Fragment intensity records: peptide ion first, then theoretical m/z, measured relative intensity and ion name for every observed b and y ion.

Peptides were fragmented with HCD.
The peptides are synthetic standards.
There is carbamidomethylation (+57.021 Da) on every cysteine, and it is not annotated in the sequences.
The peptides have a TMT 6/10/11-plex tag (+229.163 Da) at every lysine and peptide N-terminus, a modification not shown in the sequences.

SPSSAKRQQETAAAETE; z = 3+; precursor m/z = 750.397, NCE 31
1051.566  10 (b16++)
1001.042  100 (b15++)
966.995  20 (y16++)
936.521  57 (b14++)
901.002  43 (b13++)
865.484  27 (b12++)
829.965  13 (b11++)
779.441  20 (b10++)
714.920  7 (b9++)
650.891  3 (b8++)
586.861  7 (b7++)
508.811  7 (b6++)
378.151  7 (y3)
317.202  27 (b1)
249.108  100 (y2)
148.060  37 (y1)

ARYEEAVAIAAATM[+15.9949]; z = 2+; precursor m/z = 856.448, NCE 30
1445.795  9 (b12)
1374.758  13 (b11)
1303.721  14 (b10)
1232.684  18 (b9)
1119.600  18 (b8)
1048.562  10 (b7)
949.494  3 (b6)
878.457  5 (b5)
834.439  4 (y9)
773.925  16 (b13++)
749.414  3 (b4)
723.401  55 (b12++)
687.883  95 (b11++)
652.364  100 (b10++)
616.845  54 (b9++)
560.303  50 (b8++)
524.785  11 (b7++)
480.212  9 (y5)
457.308  2 (b2)
409.175  8 (y4)
338.138  16 (y3)
267.101  55 (y2)
166.053  27 (y1)

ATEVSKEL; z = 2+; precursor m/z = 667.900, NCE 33
1034.593  36 (y7)
933.545  13 (y6)
804.503  26 (y5)
717.398  11 (b5)
705.434  32 (y4)
630.366  27 (b4)
618.402  12 (y3)
602.353  100 (b7++)
537.832  33 (b6++)
531.298  38 (b3)
402.255  12 (b2)
301.207  43 (b1)

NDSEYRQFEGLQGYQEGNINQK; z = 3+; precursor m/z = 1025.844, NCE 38
1568.754  2 (b11)
1455.670  2 (b10)
1398.649  5 (b9)
1379.712  6 (y10)
1322.690  2 (y9)
1309.146  9 (y20++)
1286.599  4 (b20++)
1269.606  2 (b8)
1229.577  3 (b19++)
1201.109  7 (y18++)
1173.035  15 (b18++)
1159.627  9 (y8)
1122.538  2 (b7)
1116.014  5 (b17++)
1087.503  12 (b16++)
1031.568  18 (y7)
1022.982  14 (b15++)
994.479  6 (b6)
958.952  12 (b14++)
902.526  36 (y6)
877.421  23 (b13++)
848.910  25 (b12++)
845.504  10 (y5)
838.378  15 (b5)
784.881  10 (b11++)
731.461  23 (y4)
728.339  17 (b10++)
699.828  23 (b9++)
675.315  41 (b4)
635.307  6 (b8++)
618.377  80 (y3)
561.773  6 (b7++)
546.272  12 (b3)
504.334  50 (y2)
497.743  20 (b6++)
459.240  100 (b2)
376.276  95 (y1)
344.213  31 (b1)
309.692  1 (y3++)